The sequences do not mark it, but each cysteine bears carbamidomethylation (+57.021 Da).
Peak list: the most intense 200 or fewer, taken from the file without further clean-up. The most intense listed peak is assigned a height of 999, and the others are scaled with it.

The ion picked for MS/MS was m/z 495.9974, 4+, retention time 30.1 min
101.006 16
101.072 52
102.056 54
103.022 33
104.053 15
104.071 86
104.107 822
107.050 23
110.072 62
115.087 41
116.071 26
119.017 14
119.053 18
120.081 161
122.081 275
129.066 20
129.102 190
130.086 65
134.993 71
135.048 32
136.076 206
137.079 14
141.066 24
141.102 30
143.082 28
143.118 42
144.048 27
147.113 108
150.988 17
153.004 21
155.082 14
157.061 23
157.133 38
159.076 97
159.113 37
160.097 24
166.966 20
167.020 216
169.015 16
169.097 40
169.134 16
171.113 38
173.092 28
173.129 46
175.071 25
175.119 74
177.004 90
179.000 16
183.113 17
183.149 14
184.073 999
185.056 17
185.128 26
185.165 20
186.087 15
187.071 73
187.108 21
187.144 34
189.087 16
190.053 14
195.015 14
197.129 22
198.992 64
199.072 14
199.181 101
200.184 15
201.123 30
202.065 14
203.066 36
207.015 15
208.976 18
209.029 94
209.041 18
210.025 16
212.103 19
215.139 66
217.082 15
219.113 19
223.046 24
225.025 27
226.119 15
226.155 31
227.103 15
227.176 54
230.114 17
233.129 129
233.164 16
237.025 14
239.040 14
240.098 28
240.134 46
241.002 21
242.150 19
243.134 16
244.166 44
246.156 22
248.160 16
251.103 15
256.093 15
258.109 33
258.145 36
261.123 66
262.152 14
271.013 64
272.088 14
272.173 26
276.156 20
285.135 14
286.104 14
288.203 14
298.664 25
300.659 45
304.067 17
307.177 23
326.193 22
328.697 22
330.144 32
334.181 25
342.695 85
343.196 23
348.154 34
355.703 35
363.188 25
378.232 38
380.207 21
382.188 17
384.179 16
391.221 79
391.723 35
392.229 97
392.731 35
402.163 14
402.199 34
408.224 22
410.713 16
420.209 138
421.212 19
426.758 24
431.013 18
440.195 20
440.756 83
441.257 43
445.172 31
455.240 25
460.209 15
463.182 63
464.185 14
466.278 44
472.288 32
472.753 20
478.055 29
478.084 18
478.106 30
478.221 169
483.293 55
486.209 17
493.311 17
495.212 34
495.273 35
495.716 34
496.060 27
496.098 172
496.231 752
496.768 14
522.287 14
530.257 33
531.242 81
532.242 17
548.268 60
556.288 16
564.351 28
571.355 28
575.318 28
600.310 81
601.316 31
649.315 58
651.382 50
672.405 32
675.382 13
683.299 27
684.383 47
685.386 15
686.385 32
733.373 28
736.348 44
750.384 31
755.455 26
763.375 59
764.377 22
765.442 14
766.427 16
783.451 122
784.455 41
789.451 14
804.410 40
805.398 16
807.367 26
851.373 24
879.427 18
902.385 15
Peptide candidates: {"KTVHFAVPYSDSTQGSEK": "firm, 99%"}
Modifications: none | Elemental formula: C87H133N23O30 | Calculated mass: 1979.9589 Da | Bond coverage: 14 of 17 | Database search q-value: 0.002 | Termini: one end was not made by the enzyme
What each peak is: 136.08 [imm Y] | 129.10 [y1-H2O] | 120.08 [imm F] | 420.21 [y4] | 783.45 [b7] | 147.11 [y1] | 392.23 [b7++] | 342.70 [b6++] | 440.76 [b8++] | 531.24 [y5-NH3] | 130.09 [y1-NH3] | 463.18 [int PYSD] | 110.07 [imm H] | 548.27 [y5] | 649.32 [y6] | 102.06 [imm E] | 101.07 [imm Q] | 684.38 [b6] | 466.28 [b4] | 736.35 [y7] | 441.26 [b8++ 13C] | 784.46 [b7 13C] | 258.15 [y2-H2O] | 392.73 [b7++ 13C] | 348.15 [int PYS] | 402.20 [y4-H2O] | 530.26 [y5-H2O] | 330.14 [int PYS-H2O] | 173.09 [y3-H2O++] | 755.46 [a7] | 334.18 [b6-NH3++] | 298.66 [b5-NH3++] | 363.19 [y3] | 455.24 [int VHFA] | 851.37 [y8] | 343.20 [b6++ 13C] | 307.18 [b5++] | 276.16 [y2] | 421.21 [y4 13C] | 532.24 [y5-NH3 13C] | 766.43 [b7-NH3] | 685.39 [b6 13C] | 522.29 [b9++] | 137.08 [imm Y 13C] | 765.44 [b7-H2O] | 402.16 [int QGSE] | 464.19 [int PYSD 13C]

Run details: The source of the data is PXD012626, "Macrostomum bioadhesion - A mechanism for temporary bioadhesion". Sample source (organism): Macrostomum lignano. Digestion enzyme: trypsin. The instrument in this experiment was Q Exactive; ions were fragmented by HCD.